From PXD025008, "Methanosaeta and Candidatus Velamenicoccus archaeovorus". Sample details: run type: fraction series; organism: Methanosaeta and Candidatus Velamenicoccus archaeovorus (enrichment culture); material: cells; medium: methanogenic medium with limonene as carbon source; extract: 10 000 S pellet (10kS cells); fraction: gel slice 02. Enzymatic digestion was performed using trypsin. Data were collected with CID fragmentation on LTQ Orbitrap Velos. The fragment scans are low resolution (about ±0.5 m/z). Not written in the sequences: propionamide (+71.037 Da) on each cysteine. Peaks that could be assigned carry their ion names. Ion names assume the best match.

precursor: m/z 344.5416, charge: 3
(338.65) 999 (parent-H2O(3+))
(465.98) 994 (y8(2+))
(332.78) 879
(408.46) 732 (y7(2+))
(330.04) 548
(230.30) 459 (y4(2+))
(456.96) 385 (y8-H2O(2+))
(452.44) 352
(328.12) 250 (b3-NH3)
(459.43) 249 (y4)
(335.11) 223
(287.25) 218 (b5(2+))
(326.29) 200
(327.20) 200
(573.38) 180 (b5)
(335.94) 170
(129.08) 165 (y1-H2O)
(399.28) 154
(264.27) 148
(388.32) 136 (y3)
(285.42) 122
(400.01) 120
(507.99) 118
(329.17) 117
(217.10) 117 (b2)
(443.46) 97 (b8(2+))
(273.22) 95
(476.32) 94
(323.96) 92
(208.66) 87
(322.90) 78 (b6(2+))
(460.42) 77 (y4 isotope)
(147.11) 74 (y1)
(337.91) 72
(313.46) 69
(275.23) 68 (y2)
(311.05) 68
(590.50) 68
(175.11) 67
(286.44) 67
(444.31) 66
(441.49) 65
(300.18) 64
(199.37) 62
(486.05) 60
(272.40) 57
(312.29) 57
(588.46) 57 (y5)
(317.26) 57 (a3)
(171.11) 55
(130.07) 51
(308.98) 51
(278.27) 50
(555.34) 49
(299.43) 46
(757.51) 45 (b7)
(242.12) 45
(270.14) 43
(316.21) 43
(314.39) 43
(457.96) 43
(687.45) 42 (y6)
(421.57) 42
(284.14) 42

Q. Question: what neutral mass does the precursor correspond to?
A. 1030.603 Da, where the mass equals 3 times (m/z − 1.00728).

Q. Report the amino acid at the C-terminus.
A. Residue: lysine (K).

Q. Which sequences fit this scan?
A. {"TDKVEALKK": "99%"}

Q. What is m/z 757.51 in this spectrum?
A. The annotation at m/z 757.51 is b7, which stands for the first 7 residues (TDKVEAL), charge 1+.

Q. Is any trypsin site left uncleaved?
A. The count is 2, after K3 and K8.